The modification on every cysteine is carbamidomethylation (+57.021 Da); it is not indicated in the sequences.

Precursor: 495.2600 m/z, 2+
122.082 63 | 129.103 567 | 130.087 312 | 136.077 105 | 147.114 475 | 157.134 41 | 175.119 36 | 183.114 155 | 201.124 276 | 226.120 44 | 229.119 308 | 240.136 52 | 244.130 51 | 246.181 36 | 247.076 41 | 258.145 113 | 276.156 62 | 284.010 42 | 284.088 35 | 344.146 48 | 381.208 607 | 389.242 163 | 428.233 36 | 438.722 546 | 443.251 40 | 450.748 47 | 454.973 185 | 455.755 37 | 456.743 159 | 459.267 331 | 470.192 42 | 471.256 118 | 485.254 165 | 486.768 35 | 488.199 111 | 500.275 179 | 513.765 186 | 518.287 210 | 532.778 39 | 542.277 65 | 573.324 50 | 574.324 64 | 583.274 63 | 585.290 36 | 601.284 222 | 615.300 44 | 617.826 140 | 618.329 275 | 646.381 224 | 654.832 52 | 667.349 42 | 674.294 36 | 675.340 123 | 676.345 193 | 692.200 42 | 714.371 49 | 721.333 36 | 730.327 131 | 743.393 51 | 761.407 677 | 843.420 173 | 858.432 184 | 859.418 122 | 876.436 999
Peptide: LDDKELEK
Confidence in the match: 90%
Not ruled out: none
Formula: C42H72N10O17
Monoisotopic mass: 988.5077 Da
Mass error: -2.3 ppm
Backbone bonds with an ion: 7 of 7
Source protein: HAUS augmin-like complex subunit 3 (HAUS3, Q68CZ6)
Neutral mass: 988.505 Da
Order taken from the database: none
Fragment ions: y7 (876.436), y6 (761.407), y6(2+) (381.208), y1-H2O (129.103), y7(2+) (438.722), y1 (147.114), y1-NH3 (130.087), b2 (229.119), a2 (201.124), y5 (646.381), b5 (601.284), y4 (518.287), y7-H2O (858.432), y4-H2O (500.275), b7 (843.420), y3 (389.242), y7-NH3 (859.418), y2-H2O (258.145), DDKE internal (488.199), b5-H2O (583.274), y2 (276.156), y6-H2O (743.393), DK internal (244.130), b6 (714.371), b3 (344.146)

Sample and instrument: In terms of species, the sample is from Homo sapiens. Digestion enzyme: trypsin. These are HCD spectra.